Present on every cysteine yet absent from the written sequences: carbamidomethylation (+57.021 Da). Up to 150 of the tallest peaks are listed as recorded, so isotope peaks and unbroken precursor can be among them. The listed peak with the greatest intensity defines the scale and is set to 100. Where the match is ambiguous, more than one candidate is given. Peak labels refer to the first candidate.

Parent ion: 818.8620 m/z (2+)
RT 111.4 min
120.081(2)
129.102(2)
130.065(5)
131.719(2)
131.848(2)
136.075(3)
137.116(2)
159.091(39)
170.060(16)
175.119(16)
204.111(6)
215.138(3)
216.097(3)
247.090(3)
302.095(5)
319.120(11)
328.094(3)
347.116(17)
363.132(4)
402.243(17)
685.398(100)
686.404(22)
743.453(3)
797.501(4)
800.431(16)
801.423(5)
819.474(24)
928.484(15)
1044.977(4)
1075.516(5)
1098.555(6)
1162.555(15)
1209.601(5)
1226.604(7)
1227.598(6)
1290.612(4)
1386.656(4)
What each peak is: 175.119 (y1), 402.243 (y3), 685.398 (y6), 800.431 (y7), 928.484 (y8), 1075.516 (y9), 1162.555 (y10), 1290.612 (y11), 347.116 (b2), 1098.555 (y10-CH4SO), 1226.604 (y11-CH4SO), 319.120 (a2), 216.097 (internal-QS), 363.132 (internal-QSM[Oxidation]), 159.091 (imm. W), 686.404 (y6+i), 1227.598 (y11-CH4SO+i)
Top hit: WCQSM[Oxidation]QDPSVNLR
Assignment confidence: very high
Theoretical neutral mass: 1635.7134 Da
Explained intensity: 75%
Source protein: Peroxisomal carnitine O-octanoyltransferase (CROT, Q9UKG9)
Residues whose order the peaks leave open: W1-C2, P8-V10, N11-L12

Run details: The sample under study is from Homo sapiens. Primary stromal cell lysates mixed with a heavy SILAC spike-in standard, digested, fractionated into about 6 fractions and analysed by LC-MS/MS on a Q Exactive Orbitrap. Digestion was done with trypsin. The data were collected using HCD fragmentation.